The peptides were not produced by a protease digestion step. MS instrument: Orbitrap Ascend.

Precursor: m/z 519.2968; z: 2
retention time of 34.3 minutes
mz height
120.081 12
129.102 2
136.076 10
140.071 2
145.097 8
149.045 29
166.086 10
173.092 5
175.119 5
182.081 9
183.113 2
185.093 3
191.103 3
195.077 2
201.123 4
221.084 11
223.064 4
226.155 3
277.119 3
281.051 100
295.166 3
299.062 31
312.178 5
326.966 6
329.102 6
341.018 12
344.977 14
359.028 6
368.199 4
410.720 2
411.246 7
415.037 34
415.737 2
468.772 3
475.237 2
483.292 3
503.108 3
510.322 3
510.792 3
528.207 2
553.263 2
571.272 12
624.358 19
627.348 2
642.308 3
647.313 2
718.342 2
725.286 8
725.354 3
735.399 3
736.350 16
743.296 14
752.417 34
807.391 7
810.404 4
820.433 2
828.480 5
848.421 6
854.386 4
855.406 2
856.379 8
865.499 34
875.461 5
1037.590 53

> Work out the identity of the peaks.
175.119 y1; 312.178 y2; 411.246 y3; 624.358 y5; 752.417 y6; 865.499 y7; 468.772 y8²⁺; 173.092 b2; 627.348 b6; 368.199 y6-NH3²⁺; 145.097 a2; 1037.590 precursor

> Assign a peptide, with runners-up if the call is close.
TAIQNVVHR [0.99]

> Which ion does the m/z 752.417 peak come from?
m/z 752.417 corresponds to y6, i.e. the last 6 residues (QNVVHR), charge 1+.

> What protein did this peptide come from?
Integrin alpha-X (ITGAX, P20702), residues 230 to 238.

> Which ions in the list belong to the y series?
y1, y2, y3, y5, y6, y7 and y8.